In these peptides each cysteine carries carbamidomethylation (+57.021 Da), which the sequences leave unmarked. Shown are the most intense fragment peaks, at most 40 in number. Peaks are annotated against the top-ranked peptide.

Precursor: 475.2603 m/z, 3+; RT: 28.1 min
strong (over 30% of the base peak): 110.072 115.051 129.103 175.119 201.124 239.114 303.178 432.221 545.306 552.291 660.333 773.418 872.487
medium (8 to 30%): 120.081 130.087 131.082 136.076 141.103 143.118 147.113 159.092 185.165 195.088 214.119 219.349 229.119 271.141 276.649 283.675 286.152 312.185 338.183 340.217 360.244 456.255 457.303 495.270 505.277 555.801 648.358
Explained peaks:
175.12  y1
303.18  y2
432.22  y3
545.31  y4
660.33  y5
773.42  y6
872.49  y7
505.28  y8++
555.80  y9++
552.29  b4
276.65  b4++
286.15  y2-NH3
201.12  internal-LD-CO
229.12  internal-LD
239.11  internal-TH
338.18  internal-THV
110.07  H immonium
Proposed peptide: AK[GG]THVLDIEQR 99%
Elemental formula: C60H102N20O20; Precursor error: +0.8 ppm; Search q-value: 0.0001; Organism: Homo sapiens

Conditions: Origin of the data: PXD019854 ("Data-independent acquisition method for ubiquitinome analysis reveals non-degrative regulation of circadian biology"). Source organism: Homo sapiens. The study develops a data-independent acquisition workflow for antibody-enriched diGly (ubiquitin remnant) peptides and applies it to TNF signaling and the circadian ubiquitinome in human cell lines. Conditions of this sample: strain: U2OS; material: cells; treatment: MG132 (proteasome inhibitor); dose: 10 µM; time: 4 h; medium: DMEM with 10% fetal bovine serum; extract: diGly (K-ε-GG) antibody enrichment; fraction: pool P2. The protease here was trypsin. The fragmentation method was HCD, and the measurements were made on Q Exactive.